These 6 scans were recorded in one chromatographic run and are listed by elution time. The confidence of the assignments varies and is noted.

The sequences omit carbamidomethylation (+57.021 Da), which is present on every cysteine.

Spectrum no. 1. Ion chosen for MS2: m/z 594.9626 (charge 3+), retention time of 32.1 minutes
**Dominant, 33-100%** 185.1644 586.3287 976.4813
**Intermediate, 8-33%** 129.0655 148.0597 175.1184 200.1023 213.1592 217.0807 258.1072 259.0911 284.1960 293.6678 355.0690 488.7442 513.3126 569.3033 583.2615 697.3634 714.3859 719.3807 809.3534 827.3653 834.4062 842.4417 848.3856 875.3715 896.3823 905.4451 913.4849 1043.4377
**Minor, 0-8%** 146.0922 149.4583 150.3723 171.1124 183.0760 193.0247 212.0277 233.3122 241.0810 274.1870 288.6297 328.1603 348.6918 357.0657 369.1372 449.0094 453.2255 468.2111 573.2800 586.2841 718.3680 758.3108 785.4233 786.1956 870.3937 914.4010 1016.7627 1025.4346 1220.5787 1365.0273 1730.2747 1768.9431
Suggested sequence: AQQEQN(deam)GLAGAQPSQVR - strong
Assigned peaks:
* 175.1184 = y1
* 183.0760 = b2-NH3
* 200.1023 = b2
* 274.1870 = y2
* 293.6678 = y5++
* 328.1603 = b3
* 348.6918 = y6-H2O++
* 569.3033 = y5-NH3
* 586.3287 = y5
* 697.3634 = y6-NH3
* 714.3859 = y6
* 785.4233 = y7
* 842.4417 = y8
* 870.3937 = b8
* 913.4849 = y9

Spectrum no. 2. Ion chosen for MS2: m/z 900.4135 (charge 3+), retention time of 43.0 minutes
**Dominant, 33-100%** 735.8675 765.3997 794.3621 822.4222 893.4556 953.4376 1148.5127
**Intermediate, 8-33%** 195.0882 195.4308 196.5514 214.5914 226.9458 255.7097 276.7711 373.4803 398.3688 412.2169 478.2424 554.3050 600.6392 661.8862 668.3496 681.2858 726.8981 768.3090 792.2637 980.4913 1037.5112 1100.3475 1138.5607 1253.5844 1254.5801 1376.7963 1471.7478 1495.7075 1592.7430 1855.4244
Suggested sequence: GHP(ox)GLQGMP(ox)GPSGPSGDTGSAGPNGPAGPR - very weak
Assigned peaks:
* 195.0882 = b2
* 412.2169 = internal P(ox)GLQ
* 478.2424 = b5
* 554.3050 = y6
* 668.3496 = y7
* 765.3997 = y8
* 794.3621 = b8
* 822.4222 = y9
* 893.4556 = y10
* 953.4376 = y22++
* 980.4913 = y11
* 1037.5112 = y12
* 1138.5607 = y13
* 1148.5127 = b12
* 1253.5844 = y14
* 1254.5801 = y14 iso1

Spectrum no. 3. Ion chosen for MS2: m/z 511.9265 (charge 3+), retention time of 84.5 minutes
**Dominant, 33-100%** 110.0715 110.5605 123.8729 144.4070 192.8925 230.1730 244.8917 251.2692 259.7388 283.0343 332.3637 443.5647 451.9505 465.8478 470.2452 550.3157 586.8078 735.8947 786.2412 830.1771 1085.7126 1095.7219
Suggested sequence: unknown

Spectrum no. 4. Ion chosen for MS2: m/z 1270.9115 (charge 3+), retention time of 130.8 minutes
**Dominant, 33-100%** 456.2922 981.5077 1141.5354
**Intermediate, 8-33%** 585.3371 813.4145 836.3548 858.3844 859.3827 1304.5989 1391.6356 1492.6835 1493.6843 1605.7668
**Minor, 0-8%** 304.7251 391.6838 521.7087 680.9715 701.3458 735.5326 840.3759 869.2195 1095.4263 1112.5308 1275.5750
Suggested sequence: ELGLSEDNPGVYN(deam)GSWGGSGEVITSYCPANNEPIAR - moderate
Assigned peaks:
* 456.2922 = y4
* 585.3371 = y5
* 813.4145 = y7
* 840.3759 = b8-H2O
* 858.3844 = b8
* 859.3827 = b8 iso1
* 981.5077 = y9
* 1141.5354 = y10
* 1304.5989 = y11
* 1391.6356 = y12
* 1492.6835 = y13
* 1493.6843 = y13 iso1
* 1605.7668 = y14

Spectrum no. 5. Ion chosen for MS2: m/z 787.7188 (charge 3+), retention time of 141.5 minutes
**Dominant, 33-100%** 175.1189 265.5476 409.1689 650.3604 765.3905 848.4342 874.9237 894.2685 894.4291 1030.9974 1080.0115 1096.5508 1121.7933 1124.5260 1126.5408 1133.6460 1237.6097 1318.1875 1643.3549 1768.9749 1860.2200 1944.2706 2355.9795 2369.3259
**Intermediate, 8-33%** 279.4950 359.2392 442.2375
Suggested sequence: SVNEALNNLFITEEDYQALR + a sodium ion in place of a proton (+21.982 Da) (site open) - weak
Assigned peaks:
* 175.1189 = y1
* 359.2392 = y3
* 650.3604 = y5
* 765.3905 = y6
* 894.4291 = y7
* 1030.9974 = y17++
* 1124.5260 = b10
* 1237.6097 = b11

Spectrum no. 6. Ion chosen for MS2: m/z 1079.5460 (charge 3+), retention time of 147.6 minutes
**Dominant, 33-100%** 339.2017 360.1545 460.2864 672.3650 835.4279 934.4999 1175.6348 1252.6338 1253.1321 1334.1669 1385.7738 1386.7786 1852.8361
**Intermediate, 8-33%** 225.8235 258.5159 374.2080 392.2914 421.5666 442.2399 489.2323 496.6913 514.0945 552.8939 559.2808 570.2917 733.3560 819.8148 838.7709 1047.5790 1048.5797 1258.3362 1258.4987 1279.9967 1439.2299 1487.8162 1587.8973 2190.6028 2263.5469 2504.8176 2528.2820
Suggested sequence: DPFPLYPGEEIQQDVTPLQIVYPDTALR, carrying a sodium ion in place of a proton (+21.982 Da) at an undetermined site - weak
Assigned peaks:
* 339.2017 = internal PLQ
* 360.1545 = b3
* 374.2080 = internal PLY
* 460.2864 = y4
* 570.2917 = b5
* 672.3650 = y6
* 733.3560 = b6
* 835.4279 = y7
* 934.4999 = y8
* 1047.5790 = y9
* 1175.6348 = y10
* 1252.6338 = y22++
* 1253.1321 = y22++ iso1
* 1334.1669 = y23++
* 1385.7738 = y12
* 1386.7786 = y12 iso1
* 1439.2299 = y25++

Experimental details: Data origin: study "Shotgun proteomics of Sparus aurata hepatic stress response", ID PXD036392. Sample origin: Sparus aurata. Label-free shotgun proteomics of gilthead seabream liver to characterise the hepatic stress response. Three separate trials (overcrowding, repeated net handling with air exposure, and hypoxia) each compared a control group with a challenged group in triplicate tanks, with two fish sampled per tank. Recorded for this sample: material: liver; trial: hypoxia; time: 48 h. Digestion of the proteins employed trypsin. Spectrometer: Q Exactive.